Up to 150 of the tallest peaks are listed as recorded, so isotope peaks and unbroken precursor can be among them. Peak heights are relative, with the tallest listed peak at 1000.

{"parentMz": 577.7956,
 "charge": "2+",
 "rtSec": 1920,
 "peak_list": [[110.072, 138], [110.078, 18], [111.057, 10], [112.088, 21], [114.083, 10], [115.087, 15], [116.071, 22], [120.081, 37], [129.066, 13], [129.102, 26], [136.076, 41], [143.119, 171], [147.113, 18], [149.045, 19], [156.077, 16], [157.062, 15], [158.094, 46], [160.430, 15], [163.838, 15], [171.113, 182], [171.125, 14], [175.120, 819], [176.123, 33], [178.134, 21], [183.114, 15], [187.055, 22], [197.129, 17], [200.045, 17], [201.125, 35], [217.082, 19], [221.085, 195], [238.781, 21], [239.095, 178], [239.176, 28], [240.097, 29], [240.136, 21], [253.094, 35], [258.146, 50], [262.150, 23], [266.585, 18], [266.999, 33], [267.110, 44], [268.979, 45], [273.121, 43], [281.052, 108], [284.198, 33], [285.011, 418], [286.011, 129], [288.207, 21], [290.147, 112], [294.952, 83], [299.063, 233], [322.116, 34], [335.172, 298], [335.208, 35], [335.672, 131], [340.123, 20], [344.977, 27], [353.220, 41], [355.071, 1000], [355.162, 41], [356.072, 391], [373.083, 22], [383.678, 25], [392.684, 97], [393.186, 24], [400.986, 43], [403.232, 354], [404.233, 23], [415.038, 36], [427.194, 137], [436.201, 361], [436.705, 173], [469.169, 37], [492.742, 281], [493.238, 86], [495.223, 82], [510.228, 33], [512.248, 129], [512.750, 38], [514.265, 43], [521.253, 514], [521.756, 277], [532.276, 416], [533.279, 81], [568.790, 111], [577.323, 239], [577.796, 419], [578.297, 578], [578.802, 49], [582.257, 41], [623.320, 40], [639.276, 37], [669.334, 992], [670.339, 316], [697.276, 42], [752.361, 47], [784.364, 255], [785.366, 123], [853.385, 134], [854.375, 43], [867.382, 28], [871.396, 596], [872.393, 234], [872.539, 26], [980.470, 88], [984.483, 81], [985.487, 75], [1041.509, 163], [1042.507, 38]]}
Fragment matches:
m/z 110.072: immonium H
m/z 112.088: immonium R-NH3
m/z 143.119: a2
m/z 158.094: y1-NH3
m/z 171.113: b2
m/z 175.120: y1
m/z 176.123: y1 M+1
m/z 183.114: int(LS-H2O)
m/z 201.125: int(LS)
m/z 240.136: int(GLS-H2O)
m/z 253.094: int(DH)
m/z 258.146: int(GLS)
m/z 267.110: int(HE)
m/z 273.121: y2-NH3
m/z 284.198: b3
m/z 290.147: y2
m/z 335.172: y5++
m/z 335.672: y5++ M+1
m/z 353.220: b4-H2O
m/z 383.678: y6-H2O++
m/z 392.684: y6++
m/z 393.186: y6++ M+1
m/z 403.232: y3
m/z 404.233: y3 M+1
m/z 427.194: y7-H2O++
m/z 436.201: y7++
m/z 436.705: y7++ M+1
m/z 469.169: int(SDHE)
m/z 492.742: y8++
m/z 495.223: int(DHEI)
m/z 512.248: y9-H2O++
m/z 512.750: y9-H2O++ M+1
m/z 514.265: y4-H2O
m/z 521.253: y9++
m/z 521.756: y9++ M+1
m/z 532.276: y4
m/z 533.279: y4 M+1
m/z 568.790: parent-H2O++
m/z 577.796: parent++
m/z 578.297: parent++ M+1
m/z 578.802: parent++ M+2
m/z 623.320: b6
m/z 669.334: y5
m/z 670.339: y5 M+1
m/z 752.361: b7
m/z 784.364: y6
m/z 785.366: y6 M+1
m/z 853.385: y7-H2O
m/z 854.375: y7-NH3
m/z 871.396: y7
m/z 872.393: y7 M+1
m/z 980.470: b9
m/z 984.483: y8
m/z 985.487: y8 M+1
m/z 1041.509: y9
m/z 1042.507: y9 M+1
Top hit: LGLSDHEIDR, 99%
PTMs: none
Elemental formula: C48H79N15O18
Precursor mass error: +3.4 ppm
Explained intensity: 70%

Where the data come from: Taxon: Homo sapiens. Peptides were generated by digestion with trypsin. Which fragmentation method? HCD.